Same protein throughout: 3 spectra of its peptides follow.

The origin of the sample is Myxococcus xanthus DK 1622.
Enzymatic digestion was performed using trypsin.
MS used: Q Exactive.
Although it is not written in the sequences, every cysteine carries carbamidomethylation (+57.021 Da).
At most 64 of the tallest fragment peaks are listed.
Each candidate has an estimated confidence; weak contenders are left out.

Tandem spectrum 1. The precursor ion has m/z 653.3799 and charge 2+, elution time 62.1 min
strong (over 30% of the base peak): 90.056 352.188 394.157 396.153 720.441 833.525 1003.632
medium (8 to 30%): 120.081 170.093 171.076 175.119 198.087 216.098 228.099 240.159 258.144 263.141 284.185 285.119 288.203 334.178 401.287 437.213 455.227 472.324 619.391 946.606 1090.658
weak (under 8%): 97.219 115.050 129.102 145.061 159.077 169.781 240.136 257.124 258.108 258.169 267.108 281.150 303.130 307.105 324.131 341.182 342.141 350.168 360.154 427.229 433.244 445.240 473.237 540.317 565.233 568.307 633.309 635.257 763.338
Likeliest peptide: GGTSGLLTFALLR (prob. 99%)
Annotated peaks: {"115.050": "b2", "120.081": "imm(F)", "145.061": "internal SG", "159.077": "internal GT", "175.119": "y1", "198.087": "b3-H2O", "216.098": "b3", "240.136": "internal SGL-H2O", "258.144": "internal SGL", "285.119": "b4-H2O", "288.203": "y2", "303.130": "b4", "342.141": "b5-H2O", "360.154": "b5", "401.287": "y3", "433.244": "internal LTFA", "445.240": "a6", "455.227": "b6-H2O", "472.324": "y4", "473.237": "b6", "568.307": "b7-H2O", "619.391": "y5", "720.441": "y6", "833.525": "y7", "946.606": "y8", "1003.632": "y9", "1090.658": "y10"}

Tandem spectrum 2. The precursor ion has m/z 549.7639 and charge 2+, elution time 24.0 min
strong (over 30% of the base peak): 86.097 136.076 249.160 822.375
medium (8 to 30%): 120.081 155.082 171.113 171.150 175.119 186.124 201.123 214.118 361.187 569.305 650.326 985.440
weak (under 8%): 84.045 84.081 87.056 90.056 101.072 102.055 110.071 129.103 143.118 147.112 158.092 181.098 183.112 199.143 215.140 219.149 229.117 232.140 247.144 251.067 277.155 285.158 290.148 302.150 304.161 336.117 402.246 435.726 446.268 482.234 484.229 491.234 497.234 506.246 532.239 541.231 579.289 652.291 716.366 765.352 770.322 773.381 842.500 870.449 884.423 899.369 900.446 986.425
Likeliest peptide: LYGDAFQER (prob. 99%)
Annotated peaks: {"84.045": "imm(E-H2O)", "86.097": "imm(L/I)", "101.072": "imm(Q)", "102.055": "imm(E)", "120.081": "imm(F)", "136.076": "imm(Y)", "158.092": "y1-NH3", "175.119": "y1", "249.160": "a2", "277.155": "b2", "290.148": "y4++", "304.161": "y2", "336.117": "internal YGD", "579.289": "y4", "650.326": "y5", "765.352": "y6", "822.375": "y7", "985.440": "y8"}

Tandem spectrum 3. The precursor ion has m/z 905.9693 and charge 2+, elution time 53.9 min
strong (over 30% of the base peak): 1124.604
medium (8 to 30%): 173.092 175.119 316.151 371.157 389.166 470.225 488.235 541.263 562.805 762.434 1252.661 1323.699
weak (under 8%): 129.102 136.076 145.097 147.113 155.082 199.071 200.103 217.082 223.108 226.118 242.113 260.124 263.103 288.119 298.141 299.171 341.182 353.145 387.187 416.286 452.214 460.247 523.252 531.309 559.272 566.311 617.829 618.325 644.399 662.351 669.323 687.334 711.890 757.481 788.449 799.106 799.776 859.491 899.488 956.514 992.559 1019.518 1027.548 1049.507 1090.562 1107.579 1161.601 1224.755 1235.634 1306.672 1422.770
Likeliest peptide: TASEVAQPAGHPVFMLR (prob. 99%)
Annotated peaks: {"145.097": "a2", "155.082": "b2-H2O", "173.092": "b2", "175.119": "y1", "199.071": "internal SE-H2O", "200.103": "internal AQ", "217.082": "internal SE", "226.118": "internal QP", "242.113": "b3-H2O", "260.124": "b3", "288.119": "internal ASE", "298.141": "internal SEV-H2O", "299.171": "internal VAQ", "316.151": "internal SEV", "371.157": "b4-H2O", "387.187": "internal ASEV", "389.166": "b4", "470.225": "b5-H2O", "488.235": "b5", "541.263": "b6-H2O", "559.272": "b6", "562.805": "y10++", "566.311": "y4", "618.325": "y11-NH3++", "662.351": "y12++", "669.323": "b7-H2O", "687.334": "b7", "711.890": "y13++", "762.434": "y6", "899.488": "y7", "956.514": "y8", "1027.548": "y9", "1049.507": "b11", "1107.579": "y10-NH3", "1124.604": "y10", "1235.634": "y11-NH3", "1252.661": "y11", "1306.672": "y12-NH3", "1323.699": "y12", "1422.770": "y13"}
Looks chimeric with: FDVSDSAACASAVDGIVK (2+, m/z 906.43): y1 147.113, b2 263.103, y4 416.286, y8 788.449, y9 859.491, y10 1019.518, y11 1090.562, y12 1161.601

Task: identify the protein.
Lipoprotein (MXAN_1162, Q1DD51).

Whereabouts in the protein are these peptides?
GGTSGLLTFALLR (316-328), TASEVAQPAGHPVFMLR (475-491), LYGDAFQER (884-892).

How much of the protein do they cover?
Together they cover 39 out of 1259 residues (3%).